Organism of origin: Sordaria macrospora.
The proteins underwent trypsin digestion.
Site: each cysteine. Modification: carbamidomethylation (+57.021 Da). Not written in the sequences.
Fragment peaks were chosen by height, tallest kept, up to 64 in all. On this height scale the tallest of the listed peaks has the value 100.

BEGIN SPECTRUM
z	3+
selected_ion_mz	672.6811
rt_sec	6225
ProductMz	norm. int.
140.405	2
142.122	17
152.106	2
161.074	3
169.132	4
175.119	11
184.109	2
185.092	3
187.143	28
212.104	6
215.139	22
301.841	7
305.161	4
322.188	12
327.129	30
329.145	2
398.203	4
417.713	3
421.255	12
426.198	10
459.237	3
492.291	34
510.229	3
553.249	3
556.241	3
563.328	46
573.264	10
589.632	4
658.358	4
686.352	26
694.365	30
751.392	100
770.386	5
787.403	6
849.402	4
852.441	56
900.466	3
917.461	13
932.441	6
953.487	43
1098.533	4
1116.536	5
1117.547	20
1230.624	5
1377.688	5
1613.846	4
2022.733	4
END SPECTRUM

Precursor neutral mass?
In daltons, 2015.021, from (m/z − 1.00728) × 3.

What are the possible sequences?
LTPNDVFLYTTGMAAVFR - 0.99

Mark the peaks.
ion	m/z
y1	175.119
PN-CO internal	184.109
a2	187.143
PN internal	212.104
b2	215.139
y2-NH3	305.161
y2	322.188
PND internal	327.129
NDV internal	329.145
y8-H2O^2	417.713
y3	421.255
PNDV internal	426.198
y4	492.291
y5	563.328
PNDVF internal	573.264
PNDVFL internal	686.352
y6	694.365
y7	751.392
b7	787.403
y8	852.441
b8	900.466
y9	953.487
y10-H2O	1098.533
y10	1116.536